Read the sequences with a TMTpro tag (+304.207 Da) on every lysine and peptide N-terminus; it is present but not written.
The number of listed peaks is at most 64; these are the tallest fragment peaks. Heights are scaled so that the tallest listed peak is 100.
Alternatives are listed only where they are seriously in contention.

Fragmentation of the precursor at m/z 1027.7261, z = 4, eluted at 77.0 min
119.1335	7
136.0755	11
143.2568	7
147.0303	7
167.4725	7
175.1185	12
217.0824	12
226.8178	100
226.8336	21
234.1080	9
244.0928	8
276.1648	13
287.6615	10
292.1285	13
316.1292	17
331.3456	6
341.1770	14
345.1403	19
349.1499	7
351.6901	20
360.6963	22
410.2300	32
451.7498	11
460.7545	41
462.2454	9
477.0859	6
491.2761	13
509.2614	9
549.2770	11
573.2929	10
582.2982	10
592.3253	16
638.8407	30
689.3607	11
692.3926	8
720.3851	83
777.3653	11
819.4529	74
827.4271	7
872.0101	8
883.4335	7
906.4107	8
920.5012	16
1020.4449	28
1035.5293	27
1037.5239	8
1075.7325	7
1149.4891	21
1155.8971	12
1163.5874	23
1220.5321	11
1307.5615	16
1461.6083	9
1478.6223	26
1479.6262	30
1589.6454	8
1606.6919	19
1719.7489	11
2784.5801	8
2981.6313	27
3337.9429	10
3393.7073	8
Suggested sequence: GETQVTDQLTGYGQWEYQIQGNSAENENNSWTR (99%)
Modifications: only the fixed ones
Error: -1.2 ppm
Intensity explained: 55%
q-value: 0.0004
Precursor neutral mass: 4106.875 Da
Residues whose order the peaks leave open: G1-E2, L9-Q18, G21-N22
Ion assignments:
| m/z | ion |
|---|---|
| 136.0755 | immonium Y |
| 175.1185 | y1 |
| 217.0824 | int(TD) |
| 244.0928 | int(DQ) |
| 276.1648 | y2 |
| 292.1285 | int(YQ) |
| 316.1292 | int(WE) |
| 345.1403 | int(TDQ) |
| 349.1499 | int(YGQ) |
| 462.2454 | y3 |
| 491.2761 | b2 |
| 549.2770 | y4 |
| 592.3253 | b3 |
| 692.3926 | a4 |
| 720.3851 | b4 |
| 777.3653 | y6 |
| 819.4529 | b5 |
| 906.4107 | y7 |
| 920.5012 | b6 |
| 1020.4449 | y8 |
| 1035.5293 | b7 |
| 1149.4891 | y9 |
| 1163.5874 | b8 |
| 1220.5321 | y10 |
| 1307.5615 | y11 |
| 1461.6083 | y13-NH3 |
| 1478.6223 | y13 |
| 1479.6262 | y13 13C |
| 1589.6454 | y14-NH3 |
| 1606.6919 | y14 |
| 1719.7489 | y15 |

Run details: For digestion, trypsin was used. The mass spectrometer was Orbitrap Fusion Lumos.